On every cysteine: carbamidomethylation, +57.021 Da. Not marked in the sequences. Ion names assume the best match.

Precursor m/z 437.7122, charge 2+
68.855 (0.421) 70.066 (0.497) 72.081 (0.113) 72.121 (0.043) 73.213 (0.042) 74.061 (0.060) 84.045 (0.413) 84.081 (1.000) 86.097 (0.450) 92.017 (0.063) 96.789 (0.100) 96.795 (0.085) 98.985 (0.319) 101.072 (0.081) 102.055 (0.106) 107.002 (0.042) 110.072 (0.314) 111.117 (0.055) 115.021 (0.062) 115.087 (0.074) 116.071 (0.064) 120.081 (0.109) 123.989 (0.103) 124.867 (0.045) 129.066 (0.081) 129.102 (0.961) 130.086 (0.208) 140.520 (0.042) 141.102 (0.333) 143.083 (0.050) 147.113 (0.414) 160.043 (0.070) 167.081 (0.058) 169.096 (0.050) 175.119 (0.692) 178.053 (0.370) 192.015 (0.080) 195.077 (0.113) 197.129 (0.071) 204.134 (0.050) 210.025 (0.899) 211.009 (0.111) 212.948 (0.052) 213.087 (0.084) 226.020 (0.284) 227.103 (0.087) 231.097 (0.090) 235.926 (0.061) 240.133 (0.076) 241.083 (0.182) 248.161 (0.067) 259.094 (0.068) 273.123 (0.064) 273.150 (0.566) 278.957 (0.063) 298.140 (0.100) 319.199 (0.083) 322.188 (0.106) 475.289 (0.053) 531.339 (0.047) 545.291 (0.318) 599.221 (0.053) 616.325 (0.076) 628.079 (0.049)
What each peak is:
70.066: Imm-P
74.061: Imm-T
84.045: Imm-E-H2O
84.081: Imm-K-NH3
102.055: a1
129.102: y1-H2O
130.086: y1-NH3
147.113: y1
231.097: a2
241.083: b2-H2O
248.161: y2
259.094: b2
273.150: y5++
298.140: internal EAP
319.199: y3
545.291: y5
616.325: y6
Peptide: EEAPEATK (probable)
Precursor mass error: +2.1 ppm
Matched intensity: 44%
Bonds covered: 5 of 7
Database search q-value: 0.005
Measured neutral mass: 873.410 Da
Order not fixed by the main ion series: P4-E5

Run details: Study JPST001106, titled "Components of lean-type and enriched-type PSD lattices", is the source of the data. The sample: organism: Rattus norvegicus. The protein sample was treated with trypsin for digestion. Fragmentation by HCD; spectra measured on Q Exactive.